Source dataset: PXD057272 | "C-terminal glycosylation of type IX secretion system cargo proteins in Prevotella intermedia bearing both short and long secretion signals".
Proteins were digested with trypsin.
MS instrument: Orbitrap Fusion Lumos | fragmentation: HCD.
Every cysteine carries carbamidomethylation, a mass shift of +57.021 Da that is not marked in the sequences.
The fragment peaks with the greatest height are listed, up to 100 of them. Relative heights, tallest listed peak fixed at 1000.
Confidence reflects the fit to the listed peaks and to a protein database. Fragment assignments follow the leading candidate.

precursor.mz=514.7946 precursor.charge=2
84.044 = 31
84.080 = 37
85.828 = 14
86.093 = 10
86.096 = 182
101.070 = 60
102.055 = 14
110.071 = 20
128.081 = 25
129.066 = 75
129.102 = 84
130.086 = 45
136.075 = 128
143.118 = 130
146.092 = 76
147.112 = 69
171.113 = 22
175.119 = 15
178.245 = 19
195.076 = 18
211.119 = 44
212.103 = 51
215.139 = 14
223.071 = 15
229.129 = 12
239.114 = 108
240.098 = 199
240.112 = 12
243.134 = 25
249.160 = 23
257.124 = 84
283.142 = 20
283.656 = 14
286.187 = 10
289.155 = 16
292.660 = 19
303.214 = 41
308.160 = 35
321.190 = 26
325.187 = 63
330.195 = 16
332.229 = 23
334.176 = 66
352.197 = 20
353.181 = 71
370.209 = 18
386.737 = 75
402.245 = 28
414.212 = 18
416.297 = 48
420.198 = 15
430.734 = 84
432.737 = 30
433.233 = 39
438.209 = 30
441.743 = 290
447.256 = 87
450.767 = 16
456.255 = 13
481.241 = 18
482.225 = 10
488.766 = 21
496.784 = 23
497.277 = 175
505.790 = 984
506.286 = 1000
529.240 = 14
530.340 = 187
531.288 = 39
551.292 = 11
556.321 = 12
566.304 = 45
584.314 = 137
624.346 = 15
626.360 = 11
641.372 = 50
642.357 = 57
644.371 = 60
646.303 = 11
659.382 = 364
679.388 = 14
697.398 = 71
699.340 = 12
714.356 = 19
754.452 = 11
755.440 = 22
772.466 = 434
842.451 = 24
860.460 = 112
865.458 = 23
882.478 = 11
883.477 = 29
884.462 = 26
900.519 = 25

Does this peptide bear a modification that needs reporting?
None to report.

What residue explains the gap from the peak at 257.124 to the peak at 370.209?
The distance between the peaks is 113.085, which fits the residue mass of leucine or isoleucine (L/I), 113.084.

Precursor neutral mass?
1027.575 Da, which is the difference m/z − 1.00728 multiplied by 2.

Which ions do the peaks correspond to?
Imm-E-18 (84.044), Imm-K-17 (84.080), Imm-L/I (86.096), a1 (101.070), Imm-E (102.055), y1-18 (129.102), y1-17 (130.086), y1 (147.112), internal IE-28 (215.139), a2 (229.129), b2-18 (239.114), b2-17 (240.098), internal IE (243.134), b2 (257.124), y2-17 (286.187), y2 (303.214), y5-18(2+) (321.190), y5(2+) (330.195), b3-18 (352.197), b3-17 (353.181), b3 (370.209), y6(2+) (386.737), y3 (416.297), b7-18(2+) (432.737), b7-17(2+) (433.233), b7(2+) (441.743), y7(2+) (450.767), b4-18 (481.241), b4-17 (482.225), prec-18(2+) (505.790), prec-17(2+) (506.286), y4 (530.340), y5-18 (641.372), y5-17 (642.357), y5 (659.382), y6-18 (754.452), y6-17 (755.440), y6 (772.466), b7-17 (865.458), b7 (882.478), y7 (900.519)

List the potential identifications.
QQIENLRK
Conf.: 99%

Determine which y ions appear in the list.
y1, y2, y3, y4, y5, y6 and y7.